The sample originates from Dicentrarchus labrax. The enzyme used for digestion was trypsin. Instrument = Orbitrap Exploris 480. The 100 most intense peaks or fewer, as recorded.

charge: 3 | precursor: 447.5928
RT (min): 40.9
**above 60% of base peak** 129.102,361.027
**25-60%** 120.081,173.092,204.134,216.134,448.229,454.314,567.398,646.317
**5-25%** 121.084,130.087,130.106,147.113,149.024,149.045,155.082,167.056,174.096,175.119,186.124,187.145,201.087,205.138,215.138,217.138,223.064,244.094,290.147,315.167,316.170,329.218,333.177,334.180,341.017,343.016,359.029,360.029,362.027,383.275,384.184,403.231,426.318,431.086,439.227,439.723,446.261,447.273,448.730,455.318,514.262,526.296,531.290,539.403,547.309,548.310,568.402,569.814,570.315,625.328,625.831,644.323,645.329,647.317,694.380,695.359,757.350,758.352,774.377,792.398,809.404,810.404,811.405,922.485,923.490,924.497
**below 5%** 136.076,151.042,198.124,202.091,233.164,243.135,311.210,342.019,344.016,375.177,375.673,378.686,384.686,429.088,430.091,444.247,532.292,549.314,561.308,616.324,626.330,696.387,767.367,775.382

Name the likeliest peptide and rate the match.
#1 RIIALQDQLDR | 99%

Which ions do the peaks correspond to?
y1 = 175.119, y2 = 290.147, y6-H2O^2 = 378.686, b3 = 383.275, y3 = 403.231, a4 = 426.318, b4 = 454.314, b4 iso1 = 455.318, y4-NH3 = 514.262, y4 = 531.290, y4 iso1 = 532.292, a5 = 539.403, b5 = 567.398, b5 iso1 = 568.402, y5 = 646.317, y5 iso1 = 647.317, y6-NH3 = 757.350, y6-NH3 iso1 = 758.352, y6 = 774.377, y6 iso1 = 775.382
Probably mixed in: AESKIDFTLEGK (3+, m/z 446.57): y1 = 147.113, b2 = 201.087, y2 = 204.134, y3 = 333.177, y4 = 446.261, y5 = 547.309, b6 = 644.323, y6 = 694.380, y7 = 809.404, y8 = 922.485